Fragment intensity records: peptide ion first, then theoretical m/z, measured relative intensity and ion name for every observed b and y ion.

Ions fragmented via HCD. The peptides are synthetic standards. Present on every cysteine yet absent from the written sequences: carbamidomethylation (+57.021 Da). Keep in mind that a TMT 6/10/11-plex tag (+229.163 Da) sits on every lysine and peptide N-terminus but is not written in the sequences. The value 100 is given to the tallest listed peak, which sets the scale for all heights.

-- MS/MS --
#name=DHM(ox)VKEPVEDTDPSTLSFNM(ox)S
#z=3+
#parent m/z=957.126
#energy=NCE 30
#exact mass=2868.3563
Peak m/z  height  annotation
1309.146  2.0  b19^2
1252.125  2.0  b18^2
1214.660  3.0  b6
1178.591  5.0  b17^2
1135.075  6.0  b16^2
1085.618  2.0  b5
1078.533  5.0  b15^2
1028.009  7.0  b14^2
999.445  3.0  y9
984.493  3.0  b13^2
935.966  100.0  b12^2
878.453  5.0  b11^2
827.929  19.0  b10^2
770.416  9.0  b9^2
728.360  2.0  b4
714.313  2.0  y6
705.894  10.0  b8^2
656.360  2.0  b7^2
629.291  2.0  b3
607.834  14.0  b6^2
601.229  5.0  y5
543.312  5.0  b5^2
514.197  6.0  y4
482.256  5.0  b2
367.128  25.0  y3
345.197  15.0  b1
253.085  27.0  y2

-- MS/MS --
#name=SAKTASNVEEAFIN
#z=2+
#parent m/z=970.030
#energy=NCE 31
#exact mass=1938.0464
Peak m/z  height  annotation
1217.725  1.0  b8
1118.657  1.0  b7
904.004  9.0  b13^2
847.462  47.0  b12^2
773.927  100.0  b11^2
745.497  1.0  b3
738.409  52.0  b10^2
673.888  18.0  b9^2
609.366  10.0  b8^2
559.832  7.0  b7^2
393.213  1.0  y3
246.145  5.0  y2
133.061  2.0  y1

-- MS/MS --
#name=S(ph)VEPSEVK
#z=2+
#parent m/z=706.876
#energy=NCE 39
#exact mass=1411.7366
Peak m/z  height  annotation
1016.583  9.0  y7
917.514  15.0  y6
788.472  100.0  y5
691.419  12.0  y4
625.280  20.0  b3
604.387  14.0  y3
496.237  3.0  b2
475.344  44.0  y2
397.169  31.0  b1
394.739  6.0  y5^2
376.276  92.0  y1

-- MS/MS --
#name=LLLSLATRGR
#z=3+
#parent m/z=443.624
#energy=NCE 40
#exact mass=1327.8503
Peak m/z  height  annotation
986.611  2.0  y9
873.526  5.0  y8
840.576  1.0  b6
769.539  3.0  b5
760.442  10.0  y7
673.410  5.0  y6
577.877  5.0  b9^2
569.422  41.0  b3
560.326  11.0  y5
549.366  2.0  b8^2
493.809  29.0  y9^2
489.289  6.0  y4
456.338  100.0  b2
437.267  17.0  y8^2
388.242  3.0  y3
380.725  11.0  y7^2
343.254  84.0  b1
337.209  10.0  y6^2
280.667  10.0  y5^2
245.148  7.0  y4^2
232.140  26.0  y2
194.624  4.0  y3^2
175.119  28.0  y1

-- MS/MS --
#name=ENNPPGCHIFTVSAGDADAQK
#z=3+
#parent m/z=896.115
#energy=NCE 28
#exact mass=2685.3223
Peak m/z  height  annotation
1551.822  2.0  y13
1438.738  20.0  y12
1291.669  17.0  y11
1248.599  3.0  b9
1190.621  15.0  y10
1156.034  1.0  b20^2
1135.515  5.0  b8
1092.005  3.0  b19^2
1091.553  50.0  y9
1056.486  6.0  b18^2
1050.523  6.0  y18^2
1004.521  21.0  y8
998.973  4.0  b17^2
998.456  18.0  b7
963.454  10.0  b16^2
933.484  40.0  y7
905.941  6.0  b15^2
877.430  8.0  b14^2
876.462  9.0  y6
844.944  3.0  y14^2
841.912  19.0  b13^2
838.426  4.0  b6
798.396  17.0  b12^2
761.435  19.0  y5
748.861  30.0  b11^2
698.337  47.0  b10^2
690.398  12.0  y4
684.351  10.0  b4
624.803  73.0  b9^2
587.299  22.0  b3
575.371  24.0  y3
568.261  100.0  b8^2
504.334  9.0  y2
473.256  3.0  b2
376.276  12.0  y1
359.213  2.0  b1

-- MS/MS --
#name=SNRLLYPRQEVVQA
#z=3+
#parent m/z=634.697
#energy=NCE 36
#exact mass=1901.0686
Peak m/z  height  annotation
926.505  14.3  y8
842.988  71.4  b12^2
793.454  71.4  b11^2
743.920  100.0  b10^2
736.423  71.4  y12^2
679.399  14.3  b9^2
615.369  14.3  b8^2
488.793  28.6  b6^2
407.261  14.3  b5^2
294.177  42.8  b3^2
218.114  28.6  y2

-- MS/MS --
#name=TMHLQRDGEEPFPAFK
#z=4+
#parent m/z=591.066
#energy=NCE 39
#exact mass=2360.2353
Peak m/z  height  annotation
840.460  1.0  b5
838.502  1.0  y5
835.912  17.0  b12^2
762.377  25.0  b11^2
713.851  76.0  b10^2
712.401  2.0  b4
691.434  56.0  y4
649.330  32.0  b9^2
599.317  12.0  b3
594.381  59.0  y3
584.808  4.0  b8^2
556.298  14.0  b7^2
523.344  100.0  y2
508.587  58.0  b11^3
498.784  5.0  b6^2
476.236  36.0  b10^3
462.258  20.0  b2
433.222  13.0  b9^3
420.734  3.0  b5^2
390.208  2.0  b8^3
376.276  62.0  y1
371.201  2.0  b7^3
356.704  4.0  b4^2
346.221  69.0  y4^2
331.218  11.0  b1
300.162  21.0  b3^2
262.176  3.0  y2^2